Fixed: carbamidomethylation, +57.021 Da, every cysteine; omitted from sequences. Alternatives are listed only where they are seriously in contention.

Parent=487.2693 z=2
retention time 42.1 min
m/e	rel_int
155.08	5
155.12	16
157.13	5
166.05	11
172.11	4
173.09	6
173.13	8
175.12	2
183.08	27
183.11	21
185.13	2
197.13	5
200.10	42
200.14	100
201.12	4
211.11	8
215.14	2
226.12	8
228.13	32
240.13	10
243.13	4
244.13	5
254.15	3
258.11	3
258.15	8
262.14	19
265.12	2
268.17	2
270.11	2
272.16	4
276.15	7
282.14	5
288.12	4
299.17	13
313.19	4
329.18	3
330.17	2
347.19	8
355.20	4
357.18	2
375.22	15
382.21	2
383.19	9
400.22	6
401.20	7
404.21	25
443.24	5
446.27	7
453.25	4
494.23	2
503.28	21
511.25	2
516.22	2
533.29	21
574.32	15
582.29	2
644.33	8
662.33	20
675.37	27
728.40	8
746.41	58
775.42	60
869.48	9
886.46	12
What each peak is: 276.15 [y2], 347.19 [y3], 404.21 [y4], 503.28 [y5], 574.32 [y6], 675.37 [y7], 746.41 [y8], 228.13 [b2], 299.17 [b3], 400.22 [b4], 258.15 [y2-H2O], 329.18 [y3-H2O], 330.17 [y3-NH3], 728.40 [y8-H2O], 211.11 [b2-NH3], 282.14 [b3-NH3], 382.21 [b4-H2O], 383.19 [b4-NH3], 453.25 [b5-H2O], 200.14 [a2], 155.08 [internal AT-H2O], 157.13 [internal LA-CO], 173.09 [internal AT], 185.13 [internal LA], 226.12 [internal ATA-H2O], 244.13 [internal ATA], 254.15 [internal TAV-H2O], 258.11 [internal GAE], 272.16 [internal TAV], 357.18 [internal VGAE]
Proposed sequence: NLATAVGAEK, secure, 99%
Mods: none
Formula: C41H72N12O15
Error: +0.0 ppm
Intensity explained: 53%
Bonds covered: 7 of 9
Source protein: Pyrophosphate--fructose 6-phosphate 1-phosphotransferase (PFK2, B8BZ41)
Residues: 314-323
Stretches of unproven order: N1-L2, E9-K10

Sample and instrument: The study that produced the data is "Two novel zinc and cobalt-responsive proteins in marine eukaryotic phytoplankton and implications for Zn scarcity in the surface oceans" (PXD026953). Sample details: organism: Thalassiosira pseudonana; strain: CCMP1335; material: whole cells; treatment: cobalt added (no zinc); time: log phase; medium: EDTA-buffered trace metal seawater medium. Enzymatic digestion was performed using trypsin. Data were collected on Q Exactive.